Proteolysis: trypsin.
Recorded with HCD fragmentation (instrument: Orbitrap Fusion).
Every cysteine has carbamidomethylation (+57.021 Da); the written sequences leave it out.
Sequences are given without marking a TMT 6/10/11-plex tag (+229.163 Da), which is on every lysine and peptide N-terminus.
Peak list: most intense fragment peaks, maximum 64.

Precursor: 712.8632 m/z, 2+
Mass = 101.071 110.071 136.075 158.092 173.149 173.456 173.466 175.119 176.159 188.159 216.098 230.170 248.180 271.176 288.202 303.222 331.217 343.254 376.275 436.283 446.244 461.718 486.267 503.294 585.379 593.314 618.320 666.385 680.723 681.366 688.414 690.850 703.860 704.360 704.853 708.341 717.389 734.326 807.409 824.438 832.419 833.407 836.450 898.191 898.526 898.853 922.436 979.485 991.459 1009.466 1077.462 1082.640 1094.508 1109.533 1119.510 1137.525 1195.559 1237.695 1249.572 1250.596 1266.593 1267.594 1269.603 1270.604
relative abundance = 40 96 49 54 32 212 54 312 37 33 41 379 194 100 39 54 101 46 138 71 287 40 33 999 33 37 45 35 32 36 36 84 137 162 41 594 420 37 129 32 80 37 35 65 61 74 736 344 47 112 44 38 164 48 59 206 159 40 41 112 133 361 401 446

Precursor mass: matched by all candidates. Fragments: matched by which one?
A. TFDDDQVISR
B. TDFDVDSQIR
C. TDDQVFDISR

B

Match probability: 99%
Identified fragments:
175.12 → y1
288.20 → y2
503.29 → y4
618.32 → y5
717.39 → y6
832.42 → y7
979.49 → y8
1094.51 → y9
331.22 → b1
446.24 → b2
593.31 → b3
708.34 → b4
807.41 → b5
922.44 → b6
1009.47 → b7
1137.53 → b8
158.09 → y1-17
271.18 → y2-17
486.27 → y4-17
991.46 → b7-18
1119.51 → b8-18
303.22 → a1
1109.53 → a8
703.86 → prec-18^2+
216.10 → int SQ
101.07 → immonium Q
230.17 → tag ion
704.36 → prec-18^2+ isotope